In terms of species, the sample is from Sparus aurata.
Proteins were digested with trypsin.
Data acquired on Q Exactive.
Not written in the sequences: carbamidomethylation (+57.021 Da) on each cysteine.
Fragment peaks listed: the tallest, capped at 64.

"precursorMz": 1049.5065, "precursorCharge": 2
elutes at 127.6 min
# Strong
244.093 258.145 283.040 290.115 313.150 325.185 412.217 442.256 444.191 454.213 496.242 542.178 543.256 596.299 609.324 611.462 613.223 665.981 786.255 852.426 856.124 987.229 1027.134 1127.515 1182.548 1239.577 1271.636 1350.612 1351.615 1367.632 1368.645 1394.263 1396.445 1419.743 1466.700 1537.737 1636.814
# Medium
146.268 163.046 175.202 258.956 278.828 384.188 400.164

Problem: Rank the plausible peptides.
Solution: MSAATVAVQGSGWGWLGYEK 99%

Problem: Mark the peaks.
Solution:
y2-H2O: 258.15
b3: 290.12
b5-H2O: 444.19
y4: 496.24
b6-H2O: 543.26
y5: 609.32
y7: 852.43
y10: 1182.55
y11: 1239.58
y12-NH3: 1350.61
y12-NH3 isotope: 1351.62
y12: 1367.63
y12 isotope: 1368.65
y13: 1466.70
y14: 1537.74
y15: 1636.81

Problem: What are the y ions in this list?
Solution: y4, y5, y7, y10, y11, y12, y13, y14 and y15.

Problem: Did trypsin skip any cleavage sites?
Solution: The peptide contains none.